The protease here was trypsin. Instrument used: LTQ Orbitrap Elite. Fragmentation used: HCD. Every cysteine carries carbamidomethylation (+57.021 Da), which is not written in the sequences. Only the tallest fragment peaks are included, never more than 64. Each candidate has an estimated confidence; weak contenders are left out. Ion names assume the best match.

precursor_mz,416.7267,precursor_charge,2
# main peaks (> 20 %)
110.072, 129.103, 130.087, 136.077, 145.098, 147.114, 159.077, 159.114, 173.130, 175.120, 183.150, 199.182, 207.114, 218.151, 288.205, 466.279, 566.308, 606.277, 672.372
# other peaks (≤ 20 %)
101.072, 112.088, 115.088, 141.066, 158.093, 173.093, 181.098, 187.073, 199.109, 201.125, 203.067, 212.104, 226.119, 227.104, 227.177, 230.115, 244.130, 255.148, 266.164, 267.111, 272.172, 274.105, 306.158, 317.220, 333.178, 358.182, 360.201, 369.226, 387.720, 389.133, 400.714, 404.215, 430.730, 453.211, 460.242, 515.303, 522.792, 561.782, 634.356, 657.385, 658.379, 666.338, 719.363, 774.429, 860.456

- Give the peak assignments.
  y1 = 147.114; y2 = 218.151; y3 = 333.178; y4 = 404.215; y6 = 606.277; y7 = 719.363; b2 = 227.177; y1-H2O = 129.103; y1-NH3 = 130.087; y2-NH3 = 201.125; a2 = 199.182; int. SDA = 274.105; int. SDAD = 389.133

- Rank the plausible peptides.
  #1 ILSDADAK - near certain

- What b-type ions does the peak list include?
  b2.

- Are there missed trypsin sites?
  Missed cleavages: none.